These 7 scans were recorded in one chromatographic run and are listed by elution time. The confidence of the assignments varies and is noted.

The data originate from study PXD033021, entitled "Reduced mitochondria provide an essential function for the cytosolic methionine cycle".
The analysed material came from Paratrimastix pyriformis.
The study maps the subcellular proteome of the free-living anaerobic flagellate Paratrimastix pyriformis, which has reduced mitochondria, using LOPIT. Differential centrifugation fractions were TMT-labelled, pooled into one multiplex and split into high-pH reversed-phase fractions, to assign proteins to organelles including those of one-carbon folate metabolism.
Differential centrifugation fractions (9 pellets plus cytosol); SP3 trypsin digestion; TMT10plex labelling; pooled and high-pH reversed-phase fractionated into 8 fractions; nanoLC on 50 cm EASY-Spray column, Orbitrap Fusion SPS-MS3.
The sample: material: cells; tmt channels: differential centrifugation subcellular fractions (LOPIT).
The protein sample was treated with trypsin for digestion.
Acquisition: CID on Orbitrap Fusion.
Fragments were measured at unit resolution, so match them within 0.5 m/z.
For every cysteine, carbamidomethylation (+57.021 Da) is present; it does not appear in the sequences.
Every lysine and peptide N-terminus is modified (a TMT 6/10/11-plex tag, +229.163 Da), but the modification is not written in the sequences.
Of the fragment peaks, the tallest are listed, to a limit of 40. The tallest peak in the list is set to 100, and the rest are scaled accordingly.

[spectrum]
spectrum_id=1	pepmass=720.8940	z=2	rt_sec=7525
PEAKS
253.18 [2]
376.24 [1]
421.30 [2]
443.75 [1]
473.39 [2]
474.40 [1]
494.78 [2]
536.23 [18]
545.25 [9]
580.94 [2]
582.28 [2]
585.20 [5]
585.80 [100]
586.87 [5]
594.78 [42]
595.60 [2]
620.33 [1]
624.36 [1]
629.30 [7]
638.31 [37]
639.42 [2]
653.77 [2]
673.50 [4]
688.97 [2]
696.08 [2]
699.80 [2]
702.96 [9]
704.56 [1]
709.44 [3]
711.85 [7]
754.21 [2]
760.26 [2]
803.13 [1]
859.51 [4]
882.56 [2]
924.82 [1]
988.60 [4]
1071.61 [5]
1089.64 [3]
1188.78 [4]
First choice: LTQTSVETVSF
Confidence: 0.90
Modifications: only the fixed ones
Calculated monoisotopic mass: 1439.7711 Da
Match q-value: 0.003
Peak labels: 711.85 (parent-H2O++), 1071.61 (b8-H2O+), 988.60 (b7+), 673.50 (b4+), 859.51 (b6+), 1188.78 (b9+), 1089.64 (b8+), 253.18 (y2+)

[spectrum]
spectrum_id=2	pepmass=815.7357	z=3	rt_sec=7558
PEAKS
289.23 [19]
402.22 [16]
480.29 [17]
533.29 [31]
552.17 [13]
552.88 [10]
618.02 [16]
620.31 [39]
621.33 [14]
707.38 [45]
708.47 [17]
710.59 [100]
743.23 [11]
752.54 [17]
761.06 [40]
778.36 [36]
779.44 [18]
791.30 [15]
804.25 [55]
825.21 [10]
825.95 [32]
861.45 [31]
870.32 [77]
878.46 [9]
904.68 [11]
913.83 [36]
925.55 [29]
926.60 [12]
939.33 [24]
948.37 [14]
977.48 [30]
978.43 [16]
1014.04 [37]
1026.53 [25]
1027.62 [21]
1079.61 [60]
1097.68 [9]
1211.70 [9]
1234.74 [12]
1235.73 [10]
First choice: CLGCASVSGLNATFASSMINR
Confidence: 0.99
Modifications: only the fixed ones
Calculated monoisotopic mass: 2444.1813 Da
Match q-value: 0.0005
Peak labels: 710.59 (b12++), 870.32 (b15++), 707.38 (y6+), 761.06 (b13++), 620.31 (y5+), 778.36 (y7+), 913.83 (b16++), 533.29 (y4+), 977.48 (b7+), 925.55 (y8+), 1026.53 (y9+), 289.23 (y2+), 779.44 (y7+ isotope), 708.47 (y6+ isotope), 402.22 (y3+), 978.43 (b7+ isotope), 618.02 (b10++), 791.30 (b5+), 621.33 (y5+ isotope), 926.60 (y8+ isotope), 1234.74 (b10+), 904.68 (b16-H2O++), 1235.73 (b10+ isotope), 878.46 (b6+), 1211.70 (y11+), 1097.68 (y10+)

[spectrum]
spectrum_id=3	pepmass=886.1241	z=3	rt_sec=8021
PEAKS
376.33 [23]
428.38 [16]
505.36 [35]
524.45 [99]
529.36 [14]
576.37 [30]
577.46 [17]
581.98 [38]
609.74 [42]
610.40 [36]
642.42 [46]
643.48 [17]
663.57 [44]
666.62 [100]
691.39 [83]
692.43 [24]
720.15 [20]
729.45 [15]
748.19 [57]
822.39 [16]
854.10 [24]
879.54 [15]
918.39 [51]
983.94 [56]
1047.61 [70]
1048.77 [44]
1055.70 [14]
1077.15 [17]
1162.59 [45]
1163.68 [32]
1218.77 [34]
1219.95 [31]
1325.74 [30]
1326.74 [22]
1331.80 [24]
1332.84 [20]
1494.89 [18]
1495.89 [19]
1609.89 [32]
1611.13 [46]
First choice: VVTISGPDGYIYDPAGMN(+0.98)AEK
Confidence: 0.95
Modifications: deamidation on N18
Calculated monoisotopic mass: 2655.3508 Da
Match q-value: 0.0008
Peak labels: 666.62 (b11++), 524.45 (y8++), 691.39 (y4+), 1047.61 (y8+), 748.19 (b12++), 983.94 (b17++), 918.39 (b16++), 642.42 (b4+), 1162.59 (y9+), 663.57 (y10++), 1048.77 (y8+ isotope), 609.74 (b10++), 581.98 (y9++), 505.36 (y2+), 1218.77 (b10+), 1609.89 (b13+), 1163.68 (y9+ isotope), 1219.95 (b10+ isotope), 1325.74 (y10+), 576.37 (y3+), 692.43 (y4+ isotope), 1331.80 (b11+), 854.10 (b14++), 376.33 (y1+), 1326.74 (y10+ isotope), 720.15 (y11++), 1332.84 (b11+ isotope), 1495.89 (b12+ isotope), 1494.89 (b12+), 643.48 (b4+ isotope), 428.38 (b2+), 822.39 (y5+), 729.45 (b5+), 879.54 (y6+), 1055.70 (b9+ or y18-H2O++), 529.36 (b3+)

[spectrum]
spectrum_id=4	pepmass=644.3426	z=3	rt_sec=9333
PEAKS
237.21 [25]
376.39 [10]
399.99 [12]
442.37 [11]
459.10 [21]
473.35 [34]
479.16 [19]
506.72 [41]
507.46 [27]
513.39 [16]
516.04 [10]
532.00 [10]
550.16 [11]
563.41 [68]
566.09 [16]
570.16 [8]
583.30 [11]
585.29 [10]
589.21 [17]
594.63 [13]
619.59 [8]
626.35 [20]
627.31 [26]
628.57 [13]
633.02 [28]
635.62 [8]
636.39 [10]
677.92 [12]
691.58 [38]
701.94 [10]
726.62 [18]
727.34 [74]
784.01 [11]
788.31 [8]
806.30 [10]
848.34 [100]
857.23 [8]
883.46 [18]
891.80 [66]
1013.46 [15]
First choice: IAVIEQELQQANQSM
Confidence: 0.90
Modifications: only the fixed ones
Calculated monoisotopic mass: 1930.0033 Da
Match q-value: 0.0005
Peak labels: 848.34 (b13++), 727.34 (b11++), 563.41 (b8++), 891.80 (b14++), 506.72 (b7++), 691.58 (b10++), 627.31 (b9++), 237.21 (y2+), 626.35 (b4+), 479.16 (y4+), 883.46 (b6+), 513.39 (b3+), 550.16 (y5+), 784.01 (b12++), 806.30 (y7+)

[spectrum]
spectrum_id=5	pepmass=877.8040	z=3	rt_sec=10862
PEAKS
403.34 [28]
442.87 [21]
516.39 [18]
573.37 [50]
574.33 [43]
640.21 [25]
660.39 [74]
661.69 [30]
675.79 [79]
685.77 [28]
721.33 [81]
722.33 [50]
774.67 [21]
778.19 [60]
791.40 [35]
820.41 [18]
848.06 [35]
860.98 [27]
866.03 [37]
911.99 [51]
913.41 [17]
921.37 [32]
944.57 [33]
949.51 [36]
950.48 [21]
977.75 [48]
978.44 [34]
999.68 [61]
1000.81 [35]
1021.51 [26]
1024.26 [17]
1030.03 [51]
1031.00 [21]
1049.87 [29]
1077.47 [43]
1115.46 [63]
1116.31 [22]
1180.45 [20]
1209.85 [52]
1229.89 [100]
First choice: no reliable match

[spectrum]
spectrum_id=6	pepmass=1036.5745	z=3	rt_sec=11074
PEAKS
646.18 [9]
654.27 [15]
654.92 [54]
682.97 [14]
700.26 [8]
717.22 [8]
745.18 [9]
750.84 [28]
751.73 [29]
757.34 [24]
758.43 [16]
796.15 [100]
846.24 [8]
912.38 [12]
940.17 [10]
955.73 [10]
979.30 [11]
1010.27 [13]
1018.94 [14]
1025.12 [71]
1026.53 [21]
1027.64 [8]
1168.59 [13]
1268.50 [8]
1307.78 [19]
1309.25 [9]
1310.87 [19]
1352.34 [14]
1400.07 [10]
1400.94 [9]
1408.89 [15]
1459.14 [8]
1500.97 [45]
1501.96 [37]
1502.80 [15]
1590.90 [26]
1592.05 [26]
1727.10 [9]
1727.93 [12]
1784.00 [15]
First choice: MLGLLPADLDM(+15.99)TPEGPPSPVLTNLLTR isolated at M+1
Confidence: 0.70
Lower-ranked matches: M(+15.99)LGLLPADLDMTPEGPPSPVLTNLLTR isolated at M+1, 0.10; other, 0.20
Peak labels (top candidate): 796.15 (y15++), 1025.12 (y19-H2O++), 1590.90 (y15+), 1592.05 (y15+ isotope), 757.34 (b5+), 1026.53 (y9+), 1307.78 (y12+), 654.27 (y12++), 682.97 (y13++), 940.17 (b16-H2O++), 1027.64 (y9+ isotope), 1268.50 (b10+), 846.24 (y16++), 717.22 (y6+), 700.26 (y6-NH3+)

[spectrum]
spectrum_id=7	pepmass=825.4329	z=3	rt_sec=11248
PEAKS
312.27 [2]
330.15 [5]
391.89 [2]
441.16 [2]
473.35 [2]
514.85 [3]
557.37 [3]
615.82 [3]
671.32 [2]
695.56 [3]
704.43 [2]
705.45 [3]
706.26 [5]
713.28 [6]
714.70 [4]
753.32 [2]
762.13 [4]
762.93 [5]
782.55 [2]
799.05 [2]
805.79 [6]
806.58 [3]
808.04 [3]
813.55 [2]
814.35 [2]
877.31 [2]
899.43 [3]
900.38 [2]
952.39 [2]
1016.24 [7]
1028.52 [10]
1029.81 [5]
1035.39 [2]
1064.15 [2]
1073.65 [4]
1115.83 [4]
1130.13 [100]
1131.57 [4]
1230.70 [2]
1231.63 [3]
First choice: AQGAGVSVEPVDALSCFLNLPT
Confidence: 0.90
Modifications: only the fixed ones
Calculated monoisotopic mass: 2473.2726 Da
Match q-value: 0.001
Peak labels: 1028.52 (b9+), 713.28 (b6+), 330.15 (y3+), 899.43 (b8+), 704.43 (y6+), 900.38 (b8+ isotope)